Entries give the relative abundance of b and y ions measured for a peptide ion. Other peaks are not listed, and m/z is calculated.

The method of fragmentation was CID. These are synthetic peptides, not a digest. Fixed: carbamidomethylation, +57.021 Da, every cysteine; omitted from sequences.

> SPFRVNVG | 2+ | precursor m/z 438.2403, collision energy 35
175.108 7 y2
185.092 4 b2
289.151 2 y3
332.160 2 b3
346.198 2 y6++
351.190 15 b6++
388.219 3 y4
394.724 12 y7++
400.724 100 b7++
488.262 5 b4
544.320 3 y5
587.330 9 b5
691.389 12 y6
701.373 21 b6

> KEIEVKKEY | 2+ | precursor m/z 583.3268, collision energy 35
182.081 1 y1
258.145 2 b2
311.124 13 y2
371.229 8 b3
428.269 3 b7++
439.219 33 y3
454.758 8 y7++
492.790 100 b8++
500.271 6 b4
519.279 34 y8++
567.314 27 y4
599.340 23 b5
666.382 24 y5
727.435 26 b6
795.425 13 y6
855.530 24 b7
908.509 31 y7
1037.551 34 y8

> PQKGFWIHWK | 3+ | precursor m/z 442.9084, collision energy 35
147.113 7 y1
177.610 2 b3++
226.119 32 b2
235.629 12 y3++
279.655 10 b5++
292.171 15 y4++
333.192 61 y2
354.214 8 b3
372.695 37 b6++
385.211 25 y5++
411.235 10 b4
429.237 24 b7++
458.745 4 y6++
470.251 82 y3
487.256 14 y7++
497.767 90 b8++
551.303 100 y8++
558.303 14 b5
583.335 69 y4
590.806 74 b9++
615.333 29 y9++
744.383 11 b6
769.414 27 y5
857.467 6 b7
916.483 2 y6
973.504 12 y7
994.526 4 b8

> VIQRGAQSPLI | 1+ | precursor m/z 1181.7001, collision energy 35
497.319 66 b4
554.341 18 b5
625.378 12 b6
753.437 47 b7
840.469 66 b8
841.489 23 y8
937.521 9 b9
969.548 5 y9
1050.605 100 b10

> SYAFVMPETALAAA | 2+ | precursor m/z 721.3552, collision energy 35
322.140 4 b3
469.208 5 b4
517.298 4 y6
568.277 47 b5
646.341 7 y7
699.317 100 b6
743.393 93 y8
874.434 81 y9
925.412 4 b8
973.502 9 y10
1026.460 4 b9
1097.497 4 b10
1120.571 4 y11
1210.581 4 b11
1281.618 9 b12

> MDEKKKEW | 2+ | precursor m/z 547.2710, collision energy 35
205.097 12 y1
247.075 21 b2
316.657 23 b5++
334.140 7 y2
359.716 9 y5++
376.117 19 b3
380.705 9 b6++
424.237 100 y6++
445.226 60 b7++
462.235 26 y3
481.751 53 y7++
504.212 26 b4
590.330 49 y4
632.307 26 b5
718.425 40 y5
760.402 28 b6
847.467 23 y6
889.445 26 b7
962.494 16 y7

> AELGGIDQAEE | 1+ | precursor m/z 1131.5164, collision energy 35
428.214 5 b5
476.199 3 y4
541.298 10 b6
591.226 10 y5
656.325 18 b7
704.310 3 y6
761.331 9 y7
784.384 32 b8
818.353 28 y8
855.421 69 b9
931.437 57 y9
984.463 100 b10
1060.479 2 y10

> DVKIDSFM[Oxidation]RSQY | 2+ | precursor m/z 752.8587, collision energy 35
310.140 3 y2
343.198 4 b3
397.172 2 y3
403.208 2 b7++
424.192 1 y6++
456.282 27 b4
467.708 1 y7++
525.221 3 y8++
553.273 14 y4
554.776 6 b9++
571.309 29 b5
581.763 4 y9++
598.292 5 b10++
645.811 75 y10++
658.341 3 b6
662.322 100 b11++
695.345 66 y11++
700.308 12 y5
805.409 3 b7
847.377 9 y6
934.409 44 y7
952.444 5 b8
1049.436 58 y8
1108.546 4 b9
1162.520 37 y9
1195.578 7 b10
1290.615 7 y10
1323.636 6 b11

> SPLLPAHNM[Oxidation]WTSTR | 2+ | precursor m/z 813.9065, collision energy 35
276.167 2 y2
298.176 12 b3
358.708 3 b7++
363.199 2 y3
411.260 15 b4
456.206 2 y7++
464.246 3 y4
489.247 10 b9++
508.313 2 b5
524.735 4 y8++
560.254 10 y9++
579.350 10 b6
582.287 1 b10++
608.780 54 y10++
632.811 5 b11++
650.326 4 y5
665.322 41 y11++
676.327 2 b12++
716.409 5 b7
721.864 16 y12++
726.851 3 b13++
770.390 7 y13++
797.361 10 y6
830.452 1 b8
911.404 8 y7
977.487 3 b9
1048.463 36 y8
1119.500 9 y9
1163.567 2 b10
1216.553 100 y10
1329.637 8 y11
1452.694 2 b13